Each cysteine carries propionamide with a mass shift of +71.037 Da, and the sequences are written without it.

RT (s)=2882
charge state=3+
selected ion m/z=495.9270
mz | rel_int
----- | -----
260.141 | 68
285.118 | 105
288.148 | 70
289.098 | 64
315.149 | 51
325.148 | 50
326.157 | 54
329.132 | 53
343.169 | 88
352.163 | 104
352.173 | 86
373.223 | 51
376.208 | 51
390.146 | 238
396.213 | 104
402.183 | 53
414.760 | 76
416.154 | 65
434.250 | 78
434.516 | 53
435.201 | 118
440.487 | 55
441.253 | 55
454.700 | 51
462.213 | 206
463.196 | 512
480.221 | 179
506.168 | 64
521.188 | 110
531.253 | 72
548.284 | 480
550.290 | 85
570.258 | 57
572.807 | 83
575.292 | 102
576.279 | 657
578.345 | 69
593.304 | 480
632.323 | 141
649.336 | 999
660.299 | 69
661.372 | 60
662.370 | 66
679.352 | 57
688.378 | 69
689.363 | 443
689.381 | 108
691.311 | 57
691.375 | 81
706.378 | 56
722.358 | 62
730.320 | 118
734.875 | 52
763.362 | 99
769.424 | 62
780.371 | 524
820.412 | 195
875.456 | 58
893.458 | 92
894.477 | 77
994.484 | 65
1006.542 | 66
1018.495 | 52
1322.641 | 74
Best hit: QDVHLLMTNCIK
Est. probability: 99%
Competing matches: n/a
Modifications: only the fixed ones; Error: +7.5 ppm; Matched intensity: 69%; Bond coverage: 7 of 11; Precursor neutral mass: 1484.759 Da; Order not fixed by the main ion series: D2-H4, C10-K12
Matched peaks: 288.148 b5-H2O++, 289.098 internal NC, 325.148 b3-H2O+, 352.163 internal DVH, 390.146 internal TNC, 402.183 internal NCI, 434.250 y3+, 462.213 b4-H2O+, 463.196 b4-NH3+, 480.221 b4+, 521.188 internal MTNC, 531.253 y4-NH3+, 548.284 y4+, 575.292 b5-H2O+, 576.279 b5-NH3+, 593.304 b5+, 649.336 y5+, 679.352 y11++, 688.378 b6-H2O+, 689.363 b6-NH3+, 706.378 b6+, 780.371 y6+, 820.412 b7-NH3+, 875.456 y7-H2O+, 893.458 y7+, 1006.542 y8+, 1322.641 b11-NH3+

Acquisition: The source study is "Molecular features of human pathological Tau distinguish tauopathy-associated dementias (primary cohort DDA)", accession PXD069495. Sample species: Homo sapiens. Sample details: material: cerebral cortex; clinical group: Alzheimer disease; extract: sarkosyl-insoluble fraction. Proteins were subjected to digestion with trypsin. Data acquired on timsTOF Pro.